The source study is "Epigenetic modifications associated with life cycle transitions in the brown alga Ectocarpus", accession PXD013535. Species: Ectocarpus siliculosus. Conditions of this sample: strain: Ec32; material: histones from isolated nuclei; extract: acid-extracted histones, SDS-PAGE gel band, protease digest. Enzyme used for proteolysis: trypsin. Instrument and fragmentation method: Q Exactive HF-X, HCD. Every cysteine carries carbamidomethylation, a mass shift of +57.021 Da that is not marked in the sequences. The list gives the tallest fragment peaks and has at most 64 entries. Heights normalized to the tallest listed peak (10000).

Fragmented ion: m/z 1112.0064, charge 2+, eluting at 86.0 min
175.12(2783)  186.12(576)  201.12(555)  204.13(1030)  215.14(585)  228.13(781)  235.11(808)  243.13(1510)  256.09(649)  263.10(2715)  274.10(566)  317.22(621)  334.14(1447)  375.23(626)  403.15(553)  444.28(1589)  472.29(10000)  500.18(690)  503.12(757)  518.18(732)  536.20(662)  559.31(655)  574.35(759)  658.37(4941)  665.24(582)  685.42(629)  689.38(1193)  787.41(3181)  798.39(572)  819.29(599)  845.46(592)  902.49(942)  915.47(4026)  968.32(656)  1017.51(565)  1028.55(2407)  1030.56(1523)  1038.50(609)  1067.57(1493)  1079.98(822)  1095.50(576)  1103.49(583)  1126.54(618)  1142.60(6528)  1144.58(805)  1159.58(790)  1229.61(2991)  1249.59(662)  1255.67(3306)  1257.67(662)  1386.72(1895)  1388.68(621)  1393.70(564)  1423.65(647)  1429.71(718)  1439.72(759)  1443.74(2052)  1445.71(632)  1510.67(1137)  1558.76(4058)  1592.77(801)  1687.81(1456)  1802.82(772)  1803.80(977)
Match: FDASDEDGMINLQEWPTVR
Conf.: very high, 99%
Modified residues: none | Molecular formula: C96H143N25O34S | Explained intensity: 63% | Cleavages seen: 15 of 18 | Protein's organism: Ectocarpus siliculosus | Order not fixed by the main ion series: F1-D2, S4-D5, T17-V18
Marked peaks:
y4 472.29
y9 1142.60
y5 658.37
y13 1558.76
y7 915.47
y10 1255.67
y6 787.41
y1 175.12
b2 263.10
y8 1028.55
y12 1443.74
y11 1386.72
y14 1687.81
b3 334.14
a2 235.11
IN internal 228.13
b5 536.20
b9 968.32
DAS-18 internal 256.09
y3 375.23
parent-17(2+) 1103.49
b6 665.24
DAS internal 274.10
TV internal 201.12